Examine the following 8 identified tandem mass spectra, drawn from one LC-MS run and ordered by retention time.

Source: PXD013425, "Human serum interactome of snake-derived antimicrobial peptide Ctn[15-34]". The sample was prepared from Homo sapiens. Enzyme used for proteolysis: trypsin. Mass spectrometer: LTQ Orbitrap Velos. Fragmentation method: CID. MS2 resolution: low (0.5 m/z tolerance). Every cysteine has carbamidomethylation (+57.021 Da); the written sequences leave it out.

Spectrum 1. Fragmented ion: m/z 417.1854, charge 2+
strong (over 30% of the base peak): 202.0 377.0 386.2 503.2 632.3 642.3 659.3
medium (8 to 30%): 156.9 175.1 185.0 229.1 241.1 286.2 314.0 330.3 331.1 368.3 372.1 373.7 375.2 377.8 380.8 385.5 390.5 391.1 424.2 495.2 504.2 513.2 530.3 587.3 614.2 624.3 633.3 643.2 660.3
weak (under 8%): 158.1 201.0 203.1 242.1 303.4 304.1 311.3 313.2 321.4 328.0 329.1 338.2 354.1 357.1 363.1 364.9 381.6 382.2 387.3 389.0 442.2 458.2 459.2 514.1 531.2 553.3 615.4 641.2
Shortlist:
1) EAEEAER (prob. 0.95)
Calculated mass: 832.3563 Da
Precursor neutral mass: 832.356 Da
Stretches of unproven order: E1-A2
Fragment matches: 659.3 -> b_6, 633.3 -> y_5, 175.1 -> y_1, 660.3 -> b_6 isotope, 375.2 -> y_3, 286.2 -> y_2-H2O, 530.3 -> b_5, 504.2 -> y_4, 459.2 -> b_4, 304.1 -> y_2, 641.2 -> b_6-H2O, 201.0 -> b_2

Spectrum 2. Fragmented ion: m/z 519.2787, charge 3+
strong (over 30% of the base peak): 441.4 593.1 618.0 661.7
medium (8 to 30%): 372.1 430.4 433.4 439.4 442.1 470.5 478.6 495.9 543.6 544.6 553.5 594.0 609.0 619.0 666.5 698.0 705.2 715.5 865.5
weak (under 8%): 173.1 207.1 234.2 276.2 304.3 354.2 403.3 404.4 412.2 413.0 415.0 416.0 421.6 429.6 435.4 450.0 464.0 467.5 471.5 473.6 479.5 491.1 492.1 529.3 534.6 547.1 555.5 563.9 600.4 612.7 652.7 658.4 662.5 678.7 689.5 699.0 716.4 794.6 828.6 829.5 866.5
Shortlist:
1) FSHVEKLGNNPVSK (prob. 0.99)
Calculated mass: 1554.8154 Da
Species: Homo sapiens
Precursor neutral mass: 1554.814 Da
Stretches of unproven order: P11-V12, S13-K14
Fragment matches: 593.1 -> y_11++, 661.7 -> y_12++, 715.5 -> y_7, 543.6 -> y_10++, 430.4 -> y_4, 705.2 -> y_13++, 372.1 -> b_3, 828.6 -> y_8, 234.2 -> y_2, 658.4 -> y_6, 716.4 -> y_7 isotope, 600.4 -> b_5, 450.0 -> b_8++, 415.0 -> y_8++, 829.5 -> y_8 isotope, 563.9 -> b_10++

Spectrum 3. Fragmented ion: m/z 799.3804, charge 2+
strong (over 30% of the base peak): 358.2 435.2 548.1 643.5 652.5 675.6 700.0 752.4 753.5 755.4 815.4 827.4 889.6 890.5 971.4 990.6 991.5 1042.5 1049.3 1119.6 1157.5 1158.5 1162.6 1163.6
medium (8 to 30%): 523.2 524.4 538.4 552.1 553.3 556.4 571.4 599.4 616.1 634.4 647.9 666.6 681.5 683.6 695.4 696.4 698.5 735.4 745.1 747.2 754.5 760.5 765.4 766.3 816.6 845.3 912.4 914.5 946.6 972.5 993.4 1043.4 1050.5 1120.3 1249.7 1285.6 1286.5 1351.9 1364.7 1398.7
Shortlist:
1) AQLKDAGVYECESK (prob. 0.98)
Calculated mass: 1596.7454 Da
Species: Homo sapiens
Precursor neutral mass: 1596.746 Da
Stretches of unproven order: A1-Q2, C11-E12, S13-K14
Fragment matches: 1157.5 -> y_10, 700.0 -> y_12++, 1042.5 -> y_9, 815.4 -> y_6, 971.4 -> y_8, 643.5 -> y_11++, 652.5 -> y_5, 1158.5 -> y_10 isotope, 1043.4 -> y_9 isotope, 816.6 -> y_6 isotope, 523.2 -> y_4, 556.4 -> b_5, 634.4 -> y_5-H2O or y_11-H2O++, 538.4 -> b_5-H2O or b_10++, 1398.7 -> y_12, 946.6 -> b_9, 1364.7 -> b_12, 1285.6 -> y_11, 972.5 -> y_8 isotope, 914.5 -> y_7, 599.4 -> a_6, 765.4 -> b_8-H2O

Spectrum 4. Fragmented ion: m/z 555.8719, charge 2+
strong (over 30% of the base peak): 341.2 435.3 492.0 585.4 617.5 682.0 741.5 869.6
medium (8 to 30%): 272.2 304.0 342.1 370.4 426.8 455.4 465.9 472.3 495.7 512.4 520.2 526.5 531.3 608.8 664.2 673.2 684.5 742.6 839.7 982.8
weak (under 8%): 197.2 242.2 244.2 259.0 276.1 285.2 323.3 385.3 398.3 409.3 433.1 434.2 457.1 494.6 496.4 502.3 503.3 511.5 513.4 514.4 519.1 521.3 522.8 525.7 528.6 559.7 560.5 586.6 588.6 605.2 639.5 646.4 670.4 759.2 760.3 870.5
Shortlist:
1) KIKGVISIPR (prob. 0.99)
Calculated mass: 1109.7285 Da
Species: Homo sapiens
Precursor neutral mass: 1109.729 Da
Stretches of unproven order: P9-R10
Fragment matches: 741.5 -> y_7, 435.3 -> y_8++, 869.6 -> y_8, 585.4 -> y_5, 492.0 -> y_9++, 472.3 -> y_4, 982.8 -> y_9, 684.5 -> y_6, 742.6 -> y_7 isotope, 526.5 -> b_5, 272.2 -> y_2, 455.4 -> y_4-NH3, 370.4 -> b_3, 839.7 -> b_8, 870.5 -> y_8 isotope, 639.5 -> b_6, 385.3 -> y_3, 242.2 -> b_2, 409.3 -> b_4-H2O

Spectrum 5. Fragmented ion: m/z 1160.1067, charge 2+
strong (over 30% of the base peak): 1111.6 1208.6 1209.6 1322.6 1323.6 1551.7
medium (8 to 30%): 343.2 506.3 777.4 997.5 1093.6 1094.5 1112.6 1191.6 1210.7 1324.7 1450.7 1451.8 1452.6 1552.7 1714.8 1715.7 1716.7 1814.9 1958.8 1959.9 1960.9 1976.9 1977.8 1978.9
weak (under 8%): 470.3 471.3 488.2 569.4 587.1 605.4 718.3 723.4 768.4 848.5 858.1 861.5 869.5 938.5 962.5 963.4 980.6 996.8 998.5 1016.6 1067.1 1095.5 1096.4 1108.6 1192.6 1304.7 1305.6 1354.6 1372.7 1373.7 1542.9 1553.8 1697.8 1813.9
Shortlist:
1) VSTAFVYTKNPNGYSFSIPVK (prob. 0.99)
Calculated mass: 2318.1947 Da
Species: Homo sapiens
Precursor neutral mass: 2318.199 Da
Stretches of unproven order: V1-S2, A4-F5, N12-Y14, S15-I18, P19-K21
Fragment matches: 1322.6 -> y_12, 1208.6 -> y_11, 1323.6 -> y_12 isotope, 1209.6 -> y_11 isotope, 1111.6 -> y_10, 1551.7 -> y_14, 1714.8 -> y_15, 1450.7 -> y_13, 1977.8 -> b_18 isotope, 1552.7 -> y_14 isotope, 1715.7 -> y_15 isotope, 1094.5 -> b_10-NH3 or y_10-NH3, 1093.6 -> b_10-H2O or y_10-H2O, 1112.6 -> y_10 isotope, 997.5 -> y_9 or b_9, 1976.9 -> b_18, 1451.8 -> y_13 isotope, 1959.9 -> b_18-NH3, 343.2 -> y_3, 1814.9 -> y_16 isotope, 506.3 -> b_5, 1958.8 -> b_18-H2O, 1191.6 -> b_11-NH3 or y_11-NH3, 777.4 -> y_7, 1813.9 -> y_16, 488.2 -> b_5-H2O, 869.5 -> b_8, 1697.8 -> y_15-NH3, 1016.6 -> y_18++, 605.4 -> b_6, 858.1 -> y_15++, 768.4 -> b_7, 1067.1 -> y_19++

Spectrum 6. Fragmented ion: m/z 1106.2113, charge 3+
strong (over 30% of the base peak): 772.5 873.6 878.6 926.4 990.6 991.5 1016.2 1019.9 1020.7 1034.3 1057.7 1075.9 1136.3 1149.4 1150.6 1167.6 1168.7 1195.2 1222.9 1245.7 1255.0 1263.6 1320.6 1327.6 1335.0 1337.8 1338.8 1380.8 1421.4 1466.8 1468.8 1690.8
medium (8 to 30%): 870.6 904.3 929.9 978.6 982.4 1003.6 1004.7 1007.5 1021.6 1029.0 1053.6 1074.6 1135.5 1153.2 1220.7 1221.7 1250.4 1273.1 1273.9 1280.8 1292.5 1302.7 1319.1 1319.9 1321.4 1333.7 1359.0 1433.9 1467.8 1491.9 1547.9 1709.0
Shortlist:
1) IYSLWEHSTKNHLQLEGLFFTNGEHTSK (prob. 0.90)
Calculated mass: 3315.6313 Da
Species: Homo sapiens
Precursor neutral mass: 3315.612 Da
Stretches of unproven order: I1-W5, H7-K10, N11-L15, N22-G23, E24-H25, T26-S27
Fragment matches: 1075.9 -> b_18++, 1167.6 -> y_10, 1337.8 -> y_12, 1466.8 -> y_13, 1168.7 -> y_10 isotope, 1263.6 -> y_22++, 1222.9 -> b_20++, 926.4 -> b_15++, 873.6 -> y_8, 990.6 -> b_16++, 1338.8 -> y_12 isotope, 772.5 -> y_7, 1149.4 -> b_19++, 1245.7 -> b_10, 1327.6 -> y_23++, 1057.7 -> b_27+++, 1491.9 -> b_25++, 1359.0 -> b_23++, 1467.8 -> y_13 isotope, 1280.8 -> y_11, 1273.1 -> b_21++, 1003.6 -> y_9-NH3

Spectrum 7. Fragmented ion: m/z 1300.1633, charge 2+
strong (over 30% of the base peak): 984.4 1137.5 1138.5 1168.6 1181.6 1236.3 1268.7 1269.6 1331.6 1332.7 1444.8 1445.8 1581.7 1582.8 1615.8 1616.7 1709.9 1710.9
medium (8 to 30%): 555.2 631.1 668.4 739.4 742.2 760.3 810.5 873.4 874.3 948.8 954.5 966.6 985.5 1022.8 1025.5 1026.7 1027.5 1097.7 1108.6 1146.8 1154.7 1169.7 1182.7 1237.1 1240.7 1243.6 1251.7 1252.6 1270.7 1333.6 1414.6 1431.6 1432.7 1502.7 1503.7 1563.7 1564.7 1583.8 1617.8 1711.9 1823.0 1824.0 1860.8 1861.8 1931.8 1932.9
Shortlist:
1) GAYQNNEIKHIYAISSAALSASYK (prob. 0.99)
Calculated mass: 2598.3078 Da
Species: Homo sapiens
Precursor neutral mass: 2598.312 Da
Stretches of unproven order: G1-A2, Q4-E7, S20-K24
Fragment matches: 1581.7 -> y_15, 1331.6 -> y_13, 1137.5 -> b_10-H2O, 1582.8 -> y_15 isotope, 984.4 -> y_10, 1236.3 -> y_22++, 1268.7 -> b_11, 1710.9 -> y_16 isotope, 1269.6 -> b_11 isotope, 1138.5 -> b_10-H2O isotope, 1168.6 -> y_12, 1709.9 -> y_16, 1616.7 -> b_14 isotope, 1615.8 -> b_14, 1332.7 -> y_13 isotope, 1444.8 -> y_14, 1445.8 -> y_14 isotope, 1502.7 -> b_13, 1251.7 -> b_11-NH3, 1097.7 -> y_11, 555.2 -> y_5, 668.4 -> y_6, 1860.8 -> b_17, 1432.7 -> b_12 isotope, 985.5 -> y_10 isotope, 1431.6 -> b_12, 1503.7 -> b_13 isotope, 760.3 -> b_7-NH3, 966.6 -> b_18++, 1931.8 -> b_18, 1169.7 -> y_12 isotope, 1252.6 -> b_11-NH3 isotope, 739.4 -> y_7, 1861.8 -> b_17 isotope, 1240.7 -> a_11, 810.5 -> y_8, 1932.9 -> b_18 isotope, 873.4 -> b_8-NH3, 1414.6 -> b_12-NH3, 1154.7 -> y_21++, 1823.0 -> y_17, 1824.0 -> y_17 isotope, 631.1 -> b_6-NH3

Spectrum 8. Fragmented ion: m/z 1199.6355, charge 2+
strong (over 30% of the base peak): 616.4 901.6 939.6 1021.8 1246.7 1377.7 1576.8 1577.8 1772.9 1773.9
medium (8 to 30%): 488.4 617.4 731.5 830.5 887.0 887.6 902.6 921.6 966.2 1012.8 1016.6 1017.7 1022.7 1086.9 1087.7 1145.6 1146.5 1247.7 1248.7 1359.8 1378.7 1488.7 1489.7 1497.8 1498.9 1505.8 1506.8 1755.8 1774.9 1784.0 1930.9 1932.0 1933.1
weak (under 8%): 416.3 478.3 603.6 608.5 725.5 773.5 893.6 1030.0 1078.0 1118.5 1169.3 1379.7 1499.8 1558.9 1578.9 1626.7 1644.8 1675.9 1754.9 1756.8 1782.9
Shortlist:
1) ILLQGTPVAQMTEDAVDAERLK (prob. 0.99)
Calculated mass: 2397.2574 Da
Species: Homo sapiens
Precursor neutral mass: 2397.256 Da
Stretches of unproven order: G5-T6, A18-E19, R20-K22
Fragment matches: 1772.9 -> y_16, 1773.9 -> y_16 isotope, 901.6 -> y_8, 1576.8 -> y_14, 616.4 -> y_5, 1377.7 -> y_12, 1021.8 -> b_10, 1577.8 -> y_14 isotope, 1246.7 -> y_11, 902.6 -> y_8 isotope, 1016.6 -> y_9, 1378.7 -> y_12 isotope, 731.5 -> y_6, 1086.9 -> y_20++, 1488.7 -> y_13-NH3, 617.4 -> y_5 isotope, 1145.6 -> y_10, 966.2 -> y_18++, 1930.9 -> y_18, 887.0 -> y_16++, 1247.7 -> y_11 isotope, 830.5 -> y_7, 1505.8 -> y_13, 1932.0 -> y_18 isotope, 1017.7 -> y_9 isotope, 1359.8 -> y_12-H2O, 1022.7 -> b_10 isotope, 1784.0 -> b_17 isotope, 1755.8 -> y_16-NH3, 1489.7 -> y_13-NH3 isotope, 1146.5 -> y_10 isotope, 1497.8 -> b_14, 1498.9 -> b_14 isotope, 1782.9 -> b_17, 1756.8 -> y_16-NH3 isotope, 608.5 -> b_6-H2O, 1558.9 -> y_14-H2O, 1030.0 -> y_19++, 416.3 -> y_3, 893.6 -> b_9, 1675.9 -> y_15